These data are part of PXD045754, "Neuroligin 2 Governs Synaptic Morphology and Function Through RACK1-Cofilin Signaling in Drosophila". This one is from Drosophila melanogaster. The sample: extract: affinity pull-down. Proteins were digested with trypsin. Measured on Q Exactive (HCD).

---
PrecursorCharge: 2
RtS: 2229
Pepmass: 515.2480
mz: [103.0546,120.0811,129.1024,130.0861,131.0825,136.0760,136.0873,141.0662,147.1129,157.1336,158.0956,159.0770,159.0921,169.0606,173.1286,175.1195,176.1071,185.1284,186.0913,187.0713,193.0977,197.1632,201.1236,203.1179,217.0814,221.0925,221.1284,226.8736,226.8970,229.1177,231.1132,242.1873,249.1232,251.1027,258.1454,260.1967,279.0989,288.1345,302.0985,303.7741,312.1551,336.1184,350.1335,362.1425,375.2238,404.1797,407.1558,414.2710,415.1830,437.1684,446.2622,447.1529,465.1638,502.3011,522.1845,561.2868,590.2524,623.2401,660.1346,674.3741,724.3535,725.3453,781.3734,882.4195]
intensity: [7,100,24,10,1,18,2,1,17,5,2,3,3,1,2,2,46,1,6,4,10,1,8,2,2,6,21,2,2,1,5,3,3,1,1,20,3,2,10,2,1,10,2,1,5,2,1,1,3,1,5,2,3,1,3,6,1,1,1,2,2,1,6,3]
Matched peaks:
mz,ion
147.1129,y1
260.1967,y2
375.2238,y3
446.2622,y4
561.2868,y5
724.3535,y6
781.3734,y7
882.4195,y8
249.1232,b2
129.1024,y1-18
130.0861,y1-17
242.1873,y2-18
231.1132,b2-18
288.1345,b3-18
221.1284,a2
131.0825,internal TG-28
141.0662,internal TG-18
159.0770,internal TG
187.0713,internal DA
193.0977,internal GY-28
201.1236,internal DL-28
221.0925,internal GY
229.1177,internal DL
251.1027,internal YD-28
279.0989,internal YD
302.0985,internal DAD
336.1184,internal GYD
350.1335,internal YDA
407.1558,internal GYDA
415.1830,internal DADL
437.1684,internal TGYD
465.1638,internal YDAD
120.0811,imm(F)
136.0760,imm(Y)
Likeliest peptide: FTGYDADLK - confident, 99%
Modifications: none
Molecular formula: C47H68N10O16
Monoisotopic mass: 1028.4815 Da
Precursor mass error: -0.0 ppm
Bond coverage: 8 of 8
Measured neutral mass: 1028.481 Da